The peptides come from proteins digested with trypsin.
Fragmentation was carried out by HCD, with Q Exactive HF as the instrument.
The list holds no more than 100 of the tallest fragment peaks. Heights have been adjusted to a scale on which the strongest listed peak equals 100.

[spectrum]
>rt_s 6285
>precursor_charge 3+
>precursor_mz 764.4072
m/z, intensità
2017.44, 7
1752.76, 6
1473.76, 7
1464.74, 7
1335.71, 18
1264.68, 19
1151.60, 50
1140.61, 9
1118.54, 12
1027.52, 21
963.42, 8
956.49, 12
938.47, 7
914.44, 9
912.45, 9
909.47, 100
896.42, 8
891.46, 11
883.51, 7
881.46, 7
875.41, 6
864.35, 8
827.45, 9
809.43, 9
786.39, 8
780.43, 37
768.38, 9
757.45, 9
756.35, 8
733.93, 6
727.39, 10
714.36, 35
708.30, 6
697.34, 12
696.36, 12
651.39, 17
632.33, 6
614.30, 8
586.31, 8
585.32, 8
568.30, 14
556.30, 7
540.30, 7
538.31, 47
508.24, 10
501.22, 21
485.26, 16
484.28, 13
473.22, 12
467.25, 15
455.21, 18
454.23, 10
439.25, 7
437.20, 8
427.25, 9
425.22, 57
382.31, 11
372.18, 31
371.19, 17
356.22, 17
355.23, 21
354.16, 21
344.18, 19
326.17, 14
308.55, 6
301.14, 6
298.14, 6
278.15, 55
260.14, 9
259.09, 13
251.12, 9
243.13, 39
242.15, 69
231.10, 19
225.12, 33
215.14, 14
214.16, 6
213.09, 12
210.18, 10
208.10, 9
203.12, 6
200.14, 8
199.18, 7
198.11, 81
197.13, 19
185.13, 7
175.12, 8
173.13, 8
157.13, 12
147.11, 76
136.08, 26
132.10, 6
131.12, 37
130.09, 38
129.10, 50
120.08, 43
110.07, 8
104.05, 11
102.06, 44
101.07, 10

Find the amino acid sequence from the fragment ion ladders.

A precursor at m/z 764.4072 with charge 3+ means a neutral mass of 2290.200 Da.

The y ladder begins at 19.018 (water plus a proton) and is read from the C-terminus:
y1 147.11: +128.09 = K
y2 278.15: +131.04 = M
y3 425.22: +147.07 = F
y4 538.31: +113.09 = L/I
y5 651.39: +113.08 = L/I
y6 780.43: +129.04 = E
y7 909.47: +129.04 = E
y? 1151.60: +242.13 = a gap that fits E + L/I, or K + N (order open)
y? 1264.68: +113.08 = L/I
y? 1335.71: +71.03 = A
Spacing between the final y ion and MH+: 955.50 = unidentified residues

b ladder from the N-terminus, baseline proton = 1.007:
b2 242.15: +241.14 = a gap that fits L/I + Q (order open)
b3 355.23: +113.08 = L/I
b4 484.28: +129.05 = E
b5 585.32: +101.04 = T
b6 714.36: +129.04 = E
b7 827.45: +113.09 = L/I
b8 956.49: +129.04 = E
b9 1027.52: +71.03 = A
b10 1140.61: +113.09 = L/I

These singly charged ions give only part of the sequence: <241.14>LETELEAL<242.13>EELLFMK. L = Leu or Ile.

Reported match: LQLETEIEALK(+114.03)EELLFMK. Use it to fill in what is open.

LQ accounts for the 241.14 gap (calc. 241.143).
K(+114.03) accounts for the 242.13 gap (calc. 242.127).
Total: 2290.202 Da calculated, 2290.200 Da from the precursor.

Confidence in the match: 90%
Identified fragments: {"147.11": "y_1", "278.15": "y_2", "425.22": "y_3", "538.31": "y_4", "651.39": "y_5", "780.43": "y_6", "909.47": "y_7", "1151.60": "y_8", "1264.68": "y_9", "1335.71": "y_10", "242.15": "b_2", "355.23": "b_3", "484.28": "b_4", "585.32": "b_5", "714.36": "b_6", "827.45": "b_7", "956.49": "b_8", "1027.52": "b_9", "1140.61": "b_10", "129.10": "y_1-H2O", "130.09": "y_1-NH3", "260.14": "y_2-H2O", "891.46": "y_7-H2O", "225.12": "b_2-NH3", "467.25": "b_4-NH3", "568.30": "b_5-NH3", "696.36": "b_6-H2O", "697.34": "b_6-NH3", "809.43": "b_7-H2O", "938.47": "b_8-H2O", "214.16": "a_2", "157.13": "int(AL-CO)", "185.13": "int(AL)", "213.09": "int(ET-H2O)", "215.14": "int(LE-CO)", "231.10": "int(ET)", "243.13": "int(LE)", "259.09": "int(EE)", "326.17": "int(LET-H2O)", "344.18": "int(LET)", "354.16": "int(K(+114.03)E-H2O)", "356.22": "int(LK(+114.03))", "371.19": "int(QLE)", "372.18": "int(K(+114.03)E)", "427.25": "int(ALK(+114.03))", "473.22": "int(LETE)", "485.26": "int(LK(+114.03)E)", "501.22": "int(K(+114.03)EE)", "556.30": "int(EALK(+114.03))", "614.30": "int(LK(+114.03)EE)", "101.07": "Q immonium", "102.06": "E immonium", "104.05": "M immonium", "120.08": "F immonium"}